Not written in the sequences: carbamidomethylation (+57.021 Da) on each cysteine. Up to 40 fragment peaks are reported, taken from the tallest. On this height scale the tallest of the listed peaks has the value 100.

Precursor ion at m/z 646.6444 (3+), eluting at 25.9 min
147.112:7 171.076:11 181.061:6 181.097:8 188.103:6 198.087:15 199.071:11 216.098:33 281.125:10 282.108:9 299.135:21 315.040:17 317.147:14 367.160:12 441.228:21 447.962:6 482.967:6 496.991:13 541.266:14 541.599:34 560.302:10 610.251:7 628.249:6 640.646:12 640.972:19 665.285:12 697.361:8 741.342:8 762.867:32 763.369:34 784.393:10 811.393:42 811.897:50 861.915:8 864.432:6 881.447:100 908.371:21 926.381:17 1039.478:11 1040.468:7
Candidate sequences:
1) QSTPPGDSSSLPSHNGLEK - 0.90
Modified residues: none | Chemical formula: C80H128N24O32 | Calculated mass: 1936.9126 Da | Mass error: -0.7 ppm | Intensity explained: 73% | Backbone bonds with an ion: 8 of 18 | Protein match: Beta-taxilin (TXLNB, Q8N3L3) | Residues: 14-32 | Species: Homo sapiens | Observed mass: 1936.911 Da
Fragment assignments:
ion	m/z
y(1)	147.112
a(2)	188.103
b(2)-H2O	198.087
b(2)-NH3	199.071
b(2)	216.098
b(3)-H2O	299.135
b(3)	317.147
int(PPGD)	367.160
y(8)²⁺	441.228
y(16)³⁺	541.266
y(5)	560.302
parent-H2O³⁺	640.646
parent-NH3³⁺	640.972
b(7)-H2O	665.285
y(6)	697.361
y(15)²⁺	762.867
y(15)²⁺+i	763.369
y(7)	784.393
y(16)²⁺	811.393
y(16)²⁺+i	811.897
y(17)²⁺	861.915
y(8)	881.447
b(10)-H2O	926.381

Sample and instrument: The material is from Homo sapiens. Digest: trypsin. Precursors were fragmented using HCD.